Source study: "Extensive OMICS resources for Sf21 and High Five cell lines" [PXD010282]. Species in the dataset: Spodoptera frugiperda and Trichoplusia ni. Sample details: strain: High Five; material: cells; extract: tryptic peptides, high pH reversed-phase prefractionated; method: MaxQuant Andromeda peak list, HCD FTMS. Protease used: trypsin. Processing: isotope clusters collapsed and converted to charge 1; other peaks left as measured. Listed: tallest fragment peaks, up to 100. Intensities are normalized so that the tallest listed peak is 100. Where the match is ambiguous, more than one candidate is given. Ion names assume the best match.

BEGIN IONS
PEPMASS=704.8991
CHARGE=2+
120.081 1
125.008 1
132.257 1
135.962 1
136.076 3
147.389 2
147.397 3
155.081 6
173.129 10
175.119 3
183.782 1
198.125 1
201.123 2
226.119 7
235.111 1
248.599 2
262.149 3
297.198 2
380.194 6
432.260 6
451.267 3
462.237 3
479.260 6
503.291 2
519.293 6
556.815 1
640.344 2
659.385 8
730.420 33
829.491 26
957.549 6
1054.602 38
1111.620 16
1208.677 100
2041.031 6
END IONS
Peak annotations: int(PG) 155.081, a2 173.129, y1 175.119, int(PQ-CO) 198.125, b2 201.123, int(PQ) 226.119, int(PGPQ) 380.194, y4 432.260, int(PGPQV) 479.260, y10-NH3++ 519.293, y6 659.385, y7 730.420, y8 829.491, y9 957.549, y10 1054.602, y11 1111.620, y12 1208.677
Call: SLPGPQVANIGVTR (very high, 99%)
PTMs: none
Calculated mass: 1407.7834 Da
Precursor mass error: +0.2 ppm
Explained intensity: 88%
Protein: LIM domain-containing protein jub (LOC113493261, A0A7E5VF89)
Taxon: Trichoplusia ni
Measured neutral mass: 1407.784 Da
Specificity: one end was not made by the enzyme
Residues the ladder does not order: S1-L2, N9-I10, G11-T13